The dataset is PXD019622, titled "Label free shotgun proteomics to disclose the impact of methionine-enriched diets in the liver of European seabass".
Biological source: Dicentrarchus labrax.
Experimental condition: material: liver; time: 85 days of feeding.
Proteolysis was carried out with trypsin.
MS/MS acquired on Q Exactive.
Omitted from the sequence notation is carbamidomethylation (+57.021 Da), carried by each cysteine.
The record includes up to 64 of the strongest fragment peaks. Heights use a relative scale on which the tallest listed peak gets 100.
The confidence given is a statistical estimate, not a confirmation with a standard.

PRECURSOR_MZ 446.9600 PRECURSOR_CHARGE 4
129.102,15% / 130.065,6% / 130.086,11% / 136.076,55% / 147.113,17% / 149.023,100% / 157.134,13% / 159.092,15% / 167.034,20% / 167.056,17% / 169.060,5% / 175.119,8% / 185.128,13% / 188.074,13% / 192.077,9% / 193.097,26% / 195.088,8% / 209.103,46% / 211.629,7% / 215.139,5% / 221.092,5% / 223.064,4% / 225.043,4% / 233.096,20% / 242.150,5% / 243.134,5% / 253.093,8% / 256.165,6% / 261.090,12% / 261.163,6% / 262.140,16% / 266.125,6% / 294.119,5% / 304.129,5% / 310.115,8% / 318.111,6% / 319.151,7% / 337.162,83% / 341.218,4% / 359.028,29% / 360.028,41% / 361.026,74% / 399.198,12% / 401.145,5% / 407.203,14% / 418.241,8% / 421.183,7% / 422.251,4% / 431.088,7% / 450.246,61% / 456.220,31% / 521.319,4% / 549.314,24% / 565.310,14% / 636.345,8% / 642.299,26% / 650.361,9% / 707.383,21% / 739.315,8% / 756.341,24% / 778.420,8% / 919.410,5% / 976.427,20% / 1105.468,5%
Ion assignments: y1-H2O 129.102; y1-NH3 130.086; imm(Y) 136.076; y1 147.113; imm(W) 159.092; internal GY-CO 193.097; internal GH 195.088; b2 209.103; internal GY 221.092; internal ME-CO 233.096; internal QL 242.150; internal HD 253.093; internal ME 261.090; y2 262.140; internal HQ 266.125; internal GHD 310.115; internal MEG 318.111; b3-H2O 319.151; b3 337.162; internal QLV 341.218; y3 399.198; a4 422.251; b4 450.246; y4 456.220; a5 521.319; b5 549.314; y5 642.299; y6-NH3 739.315; y6 756.341; y7 919.410; y8 976.427; y9 1105.468
Match: AHQLVMEGYNWGHDK - 0.99
Mods: none
Monoisotopic mass: 1783.8100 Da
Error: +0.5 ppm
Intensity explained: 55%
Bond coverage: 13 of 14
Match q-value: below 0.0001
From protein: Serine/threonine-protein phosphatase (LOC127375937, A0A8C4E592)
Residues: 240-254